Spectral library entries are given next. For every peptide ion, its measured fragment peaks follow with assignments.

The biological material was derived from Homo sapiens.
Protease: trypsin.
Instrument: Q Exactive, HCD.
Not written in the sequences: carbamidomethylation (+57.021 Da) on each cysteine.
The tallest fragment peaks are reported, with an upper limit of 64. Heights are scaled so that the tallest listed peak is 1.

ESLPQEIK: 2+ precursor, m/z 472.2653
'70.066','0.17' (imm(P))
'72.082','0.48'
'84.045','0.09' (imm(E-H2O))
'84.082','0.07' (imm(K-NH3))
'86.085','0.03'
'86.097','1.00' (imm(L/I))
'88.040','0.05'
'101.072','0.05' (imm(Q))
'102.056','0.07' (a1)
'110.073','0.08'
'115.087','0.03'
'120.082','0.04'
'129.104','0.14' (y1-H2O)
'130.088','0.08' (y1-NH3)
'136.077','0.21'
'143.121','0.03'
'147.115','0.20' (y1)
'171.079','0.05'
'173.130','0.03' (SL-CO internal)
'175.122','0.03'
'189.090','0.04' (a2)
'193.099','0.16'
'198.090','0.02'
'199.073','0.11' (b2-H2O)
'201.127','0.04' (SL internal)
'215.105','0.03'
'217.083','0.10' (b2)
'218.152','0.13'
'226.121','0.08' (PQ internal)
'244.096','0.05'
'244.170','0.03'
'253.094','0.07'
'260.201','0.08' (y2)
'271.127','0.04'
'299.173','0.05' (y5-NH3²⁺)
'300.979','0.03'
'307.682','0.38' (y5²⁺)
'312.159','0.04' (b3-H2O)
'313.118','0.05'
'315.158','0.16'
'315.665','0.03'
'324.136','0.05'
'331.238','0.04'
'351.172','0.03'
'355.165','0.19' (PQE internal)
'371.229','0.03' (y3-H2O)
'389.247','0.04' (y3)
'418.271','0.07'
'426.218','0.03'
'440.253','0.02'
'468.248','0.11' (LPQE internal)
'500.271','0.03' (y4-NH3)
'516.226','0.04'
'517.304','0.04' (y4)
'518.316','0.03'
'529.303','0.06'
'544.221','0.16'
'614.358','0.52' (y5)
'629.308','0.04'
'657.292','0.13'
'661.361','0.14'
'727.449','0.04' (y6)
'760.426','0.03'
'814.461','0.02' (y7)
Estimated confidence: very high, 99%

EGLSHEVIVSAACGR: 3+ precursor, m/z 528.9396
'110.073','0.36' (imm(H))
'120.082','0.13'
'129.103','0.33'
'130.087','0.08'
'131.083','0.08'
'136.078','0.22'
'147.114','0.22'
'159.114','0.07'
'166.056','0.10'
'171.115','0.07'
'172.110','0.07'
'175.121','0.21' (y1)
'183.079','0.44'
'193.100','0.25'
'197.131','0.07'
'200.106','0.98'
'212.330','0.08'
'221.095','0.07'
'232.143','0.10' (y2)
'235.122','0.22'
'242.152','0.15'
'246.183','0.12'
'272.175','0.40'
'300.158','0.08' (b3)
'313.189','0.10'
'353.184','0.09'
'353.683','0.10'
'354.170','0.12'
'371.197','0.12'
'374.238','0.08'
'392.177','0.18' (y3)
'463.215','0.38' (y4)
'464.211','0.09'
'484.293','0.16'
'487.334','0.14'
'496.265','0.09'
'511.286','0.10'
'511.776','0.08'
'534.251','0.32' (y5)
'535.262','0.11'
'616.372','0.26'
'617.366','0.09'
'618.333','0.08'
'621.286','1.00' (y6)
'635.287','0.21' (b6-H2O)
'645.335','0.10'
'653.307','0.13' (b6)
'720.353','0.30' (y7)
'727.409','0.21'
'728.378','0.15' (y14²⁺)
'734.361','0.33' (b7-H2O)
'735.354','0.16'
'736.347','0.13'
'744.431','0.40'
'745.419','0.12'
'752.369','0.31' (b7)
'847.441','0.20' (b8-H2O)
'848.428','0.09'
'857.517','0.74'
'859.516','0.09'
'865.449','0.24' (b8)
'871.438','0.15'
'968.559','0.13'
'970.495','0.09'
Estimated confidence: very high, 99%